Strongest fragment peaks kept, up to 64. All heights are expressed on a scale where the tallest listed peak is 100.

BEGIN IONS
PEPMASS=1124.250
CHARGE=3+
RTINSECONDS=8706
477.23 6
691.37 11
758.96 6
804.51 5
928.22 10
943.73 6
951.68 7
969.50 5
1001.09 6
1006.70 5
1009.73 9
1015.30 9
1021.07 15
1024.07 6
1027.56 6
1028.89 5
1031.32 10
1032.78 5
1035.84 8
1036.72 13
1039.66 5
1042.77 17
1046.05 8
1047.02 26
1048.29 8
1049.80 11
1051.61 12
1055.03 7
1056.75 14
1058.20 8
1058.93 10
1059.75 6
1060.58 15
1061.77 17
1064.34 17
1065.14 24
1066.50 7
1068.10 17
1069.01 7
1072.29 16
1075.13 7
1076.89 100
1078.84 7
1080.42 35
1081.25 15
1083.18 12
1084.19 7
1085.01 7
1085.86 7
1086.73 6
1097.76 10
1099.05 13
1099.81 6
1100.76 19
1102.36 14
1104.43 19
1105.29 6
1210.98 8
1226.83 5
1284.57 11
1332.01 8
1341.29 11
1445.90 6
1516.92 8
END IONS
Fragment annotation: 1042.77 -> b7, 1064.34 -> b19-H2O^2+, 1099.05 -> y7, 691.37 -> y4, 1284.57 -> b22^2+, 928.22 -> y15^2+, 1332.01 -> b10 or b23-H2O^2+, 1516.92 -> b12, 1210.98 -> b21^2+, 951.68 -> y6, 1001.09 -> b17^2+, 1445.90 -> b11, 943.73 -> b6, 804.51 -> y5, 1226.83 -> y8
Match: [TMT6plex]-HYGIGWVSMANAGPDTNGSQFFITLTK[TMT6plex]
Confidence: fairly confident
Calculated mass: 3369.7222 Da
Share of listed intensity explained: 18%
Bonds covered: 10 of 26
Organism: Homo sapiens
Precursor neutral mass: 3369.728 Da
Order not shown by the fragments: H1-W6, S8-N11, G13-N17, G18-S19, T24-K27

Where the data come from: Organism(s): Homo sapiens. Conditions of this sample: material: cells; health: high grade serous ovarian cancer; extract: acetyl-lysine peptide enrichment (acetylome); multiplexed conditions: cell line pairs (platinum-sensitive and resistant), carboplatin 8 h, 24 h or vehicle, plus bridge channel. Protease used: trypsin. Fragmentation: CID; instrument: Orbitrap Fusion. MS2 resolution: low (0.5 m/z tolerance).